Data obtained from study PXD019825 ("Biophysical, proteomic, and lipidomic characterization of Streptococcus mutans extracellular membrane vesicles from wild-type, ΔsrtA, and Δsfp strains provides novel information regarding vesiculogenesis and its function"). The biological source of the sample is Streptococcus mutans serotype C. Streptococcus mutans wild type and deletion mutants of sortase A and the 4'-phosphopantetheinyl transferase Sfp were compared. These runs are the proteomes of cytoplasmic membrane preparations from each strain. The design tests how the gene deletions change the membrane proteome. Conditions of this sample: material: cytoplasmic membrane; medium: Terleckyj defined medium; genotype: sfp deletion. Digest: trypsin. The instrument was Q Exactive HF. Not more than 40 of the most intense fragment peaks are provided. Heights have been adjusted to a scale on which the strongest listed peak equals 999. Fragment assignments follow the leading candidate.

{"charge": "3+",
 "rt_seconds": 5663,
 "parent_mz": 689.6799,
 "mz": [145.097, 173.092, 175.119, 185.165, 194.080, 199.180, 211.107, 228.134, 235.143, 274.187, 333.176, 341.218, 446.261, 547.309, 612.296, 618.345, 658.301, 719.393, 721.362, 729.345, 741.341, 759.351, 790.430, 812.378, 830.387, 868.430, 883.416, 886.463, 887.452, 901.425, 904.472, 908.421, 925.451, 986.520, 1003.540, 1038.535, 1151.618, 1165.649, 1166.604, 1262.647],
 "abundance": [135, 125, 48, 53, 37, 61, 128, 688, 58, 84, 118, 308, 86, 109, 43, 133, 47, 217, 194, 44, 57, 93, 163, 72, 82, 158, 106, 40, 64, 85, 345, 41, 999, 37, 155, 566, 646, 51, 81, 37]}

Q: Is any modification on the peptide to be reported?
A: No reportable modification.

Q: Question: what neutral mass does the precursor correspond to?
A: Applying (m/z − 1.00728) × 3 yields 2066.018 Da.

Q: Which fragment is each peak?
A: 333.176 = y3, 446.261 = y4, 547.309 = y5, 618.345 = y6, 719.393 = y7, 790.430 = y8, 904.472 = y9, 1003.540 = y10, 1166.604 = y11, 173.092 = b2, 759.351 = b8, 830.387 = b9, 901.425 = b10, 886.463 = y9-H2O, 887.452 = y9-NH3, 986.520 = y10-NH3, 612.296 = b7-H2O, 741.341 = b8-H2O, 812.378 = b9-H2O, 883.416 = b10-H2O, 145.097 = a2

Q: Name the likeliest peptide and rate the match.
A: TAAGDTLEAAYVNATATIGEK, confident, 99%
Likely also present: VQLIGFGNFEVR, charge 2, m/z 689.88; its peaks: 175.119 = y1, 228.134 = b2, 274.187 = y2, 341.218 = b3, 721.362 = y6, 868.430 = y7, 925.451 = y8, 1038.535 = y9, 1151.618 = y10